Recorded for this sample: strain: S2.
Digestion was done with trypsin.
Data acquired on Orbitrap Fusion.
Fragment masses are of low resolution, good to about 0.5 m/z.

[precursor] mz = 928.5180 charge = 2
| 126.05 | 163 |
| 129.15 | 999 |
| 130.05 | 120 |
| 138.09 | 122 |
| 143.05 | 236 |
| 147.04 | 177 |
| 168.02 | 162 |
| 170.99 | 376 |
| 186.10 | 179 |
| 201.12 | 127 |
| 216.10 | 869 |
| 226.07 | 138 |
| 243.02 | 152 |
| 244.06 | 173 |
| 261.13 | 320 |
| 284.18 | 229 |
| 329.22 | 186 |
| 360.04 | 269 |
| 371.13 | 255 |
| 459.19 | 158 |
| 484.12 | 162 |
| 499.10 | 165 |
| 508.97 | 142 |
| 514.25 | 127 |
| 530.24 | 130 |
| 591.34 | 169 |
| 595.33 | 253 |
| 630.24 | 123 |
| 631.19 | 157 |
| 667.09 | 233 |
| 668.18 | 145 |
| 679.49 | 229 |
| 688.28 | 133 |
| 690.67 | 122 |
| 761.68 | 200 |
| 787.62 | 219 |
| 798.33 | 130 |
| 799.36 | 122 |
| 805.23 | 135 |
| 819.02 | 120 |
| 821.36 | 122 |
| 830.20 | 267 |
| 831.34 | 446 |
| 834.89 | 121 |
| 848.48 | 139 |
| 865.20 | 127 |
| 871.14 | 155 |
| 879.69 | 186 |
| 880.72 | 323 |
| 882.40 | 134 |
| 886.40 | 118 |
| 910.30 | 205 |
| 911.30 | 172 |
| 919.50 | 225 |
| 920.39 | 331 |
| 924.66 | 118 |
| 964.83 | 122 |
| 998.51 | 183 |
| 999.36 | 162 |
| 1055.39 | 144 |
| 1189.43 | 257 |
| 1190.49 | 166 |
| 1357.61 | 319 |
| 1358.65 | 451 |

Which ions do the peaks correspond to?
129.15 is y1-H2O; 170.99 is b2; 920.39 is precursor-NH3++; 261.13 is y2; 1357.61 is y13; 360.04 is y3; 1189.43 is y11; 371.13 is b4; 595.33 is y11++; 143.05 is a2; 667.09 is b7; 284.18 is b3; 679.49 is y13++; 919.50 is precursor-H2O++; 147.04 is y1; 244.06 is y2-NH3; 1190.49 is y11 iso1; 499.10 is b5; 459.19 is y4; 631.19 is y6; 243.02 is y2-H2O; 688.28 is y7; 530.24 is y5

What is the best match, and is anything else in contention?
AVISKPAPQFEGTAVVNK
Match probability: 99%
Alternatives: -

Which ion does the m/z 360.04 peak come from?
The peak at m/z 360.04 comes from y3, that is, the last 3 residues (VNK), charge 1+.

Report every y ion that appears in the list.
y1, y2, y3, y4, y5, y6, y7, y11 and y13.

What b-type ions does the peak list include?
b2, b3, b4, b5 and b7.